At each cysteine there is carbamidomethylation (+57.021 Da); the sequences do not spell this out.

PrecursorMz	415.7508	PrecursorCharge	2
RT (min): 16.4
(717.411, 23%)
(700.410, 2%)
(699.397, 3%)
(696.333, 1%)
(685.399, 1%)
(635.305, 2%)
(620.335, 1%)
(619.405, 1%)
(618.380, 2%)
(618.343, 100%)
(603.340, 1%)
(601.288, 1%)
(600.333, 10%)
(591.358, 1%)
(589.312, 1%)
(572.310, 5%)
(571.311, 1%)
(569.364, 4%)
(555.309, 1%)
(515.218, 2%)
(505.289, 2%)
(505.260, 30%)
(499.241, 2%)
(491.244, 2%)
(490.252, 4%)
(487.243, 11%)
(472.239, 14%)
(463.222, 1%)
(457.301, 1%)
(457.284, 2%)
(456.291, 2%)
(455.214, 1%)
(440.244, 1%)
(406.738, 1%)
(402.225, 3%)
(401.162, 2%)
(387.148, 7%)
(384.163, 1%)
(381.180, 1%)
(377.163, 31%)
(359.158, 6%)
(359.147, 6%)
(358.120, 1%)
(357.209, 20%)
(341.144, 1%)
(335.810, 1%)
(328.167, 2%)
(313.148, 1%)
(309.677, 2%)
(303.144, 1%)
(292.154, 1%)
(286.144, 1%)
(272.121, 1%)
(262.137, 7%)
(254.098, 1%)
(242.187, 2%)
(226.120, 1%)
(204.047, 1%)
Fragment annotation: 262.137 [y2+ +DK]; 377.163 [y3+ +D]; 505.260 [y4+ +K]; 618.343 [y5+ +L]; 309.677 [y5++]; 717.411 [y6+ +V]; 569.364 [b5+]; 359.158 [y3-H2O+]; 600.333 [y5-H2O+]; 699.397 [y6-H2O+]; 242.187 [LK internal]; 472.239 [LKDD internal]
Proposed sequence: LVLKDDK, probability 0.99
PTMs: none
Precursor mass error: -4.7 ppm
Matched intensity: 68%
From protein: Glucose / sorbosone dehydrogenase (CCNA_01575, A0A0H3C7S1)
Position in protein: 358-364
Species: Caulobacter vibrioides
Residues whose order the peaks leave open: D6-K7

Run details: In terms of species, the sample is from Caulobacter vibrioides NA1000. Sample conditions: strain: NA1000; medium: PYE. The proteins underwent trypsin digestion. The spectra were recorded on timsTOF Pro.